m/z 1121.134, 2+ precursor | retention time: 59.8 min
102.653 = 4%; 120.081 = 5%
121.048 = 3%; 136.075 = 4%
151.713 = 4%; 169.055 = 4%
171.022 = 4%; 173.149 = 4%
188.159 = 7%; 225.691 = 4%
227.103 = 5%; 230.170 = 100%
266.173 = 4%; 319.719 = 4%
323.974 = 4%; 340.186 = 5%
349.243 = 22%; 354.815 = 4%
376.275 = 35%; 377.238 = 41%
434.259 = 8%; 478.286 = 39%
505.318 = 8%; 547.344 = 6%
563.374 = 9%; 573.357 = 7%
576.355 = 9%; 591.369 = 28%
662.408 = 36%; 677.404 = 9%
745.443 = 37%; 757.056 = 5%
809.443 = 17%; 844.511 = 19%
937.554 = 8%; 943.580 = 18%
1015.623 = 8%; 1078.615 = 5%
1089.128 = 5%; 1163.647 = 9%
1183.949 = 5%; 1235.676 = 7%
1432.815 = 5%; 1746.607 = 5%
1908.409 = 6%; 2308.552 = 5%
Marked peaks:
m/z 376.28: y1
m/z 505.32: y2
m/z 576.36: y3
m/z 677.40: y4
m/z 937.55: y6
m/z 1163.65: y8
m/z 1432.82: y11
m/z 377.24: b1
m/z 478.29: b2
m/z 591.37: b3
m/z 662.41: b4
m/z 809.44: b5
m/z 1078.62: b8
m/z 573.36: b3-18
m/z 745.44: b5-64
m/z 844.51: b6-64
m/z 943.58: b7-64
m/z 349.24: a1
m/z 563.37: a3
m/z 1089.13: prec-64^2
m/z 227.10: int PE
m/z 340.19: int PEL
m/z 120.08: Imm-F
m/z 230.17: whole tag
Candidates, best first:
- [+229.1629]-FTIAM[+15.9949]VVAPELFTAEK[+229.1629] (99%)
Mods: a TMT 6/10/11-plex tag on the N-terminus, oxidation on M5 and a TMT 6/10/11-plex tag on K16
Monoisotopic mass: 2240.2532 Da
Explained intensity: 81%
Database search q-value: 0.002
Taxon: Mus musculus

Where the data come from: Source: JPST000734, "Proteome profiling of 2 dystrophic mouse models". Origin (species): Mus musculus. Sample details: strain: C57BL/6 background; material: tibialis anterior muscle; health: mixed: healthy and Duchenne muscular dystrophy models; multiplexed genotypes: wild type, mdx, mdx52 (3 mice each); fraction: IEF fraction 57. Cleaved with trypsin. Acquisition: HCD on Q Exactive.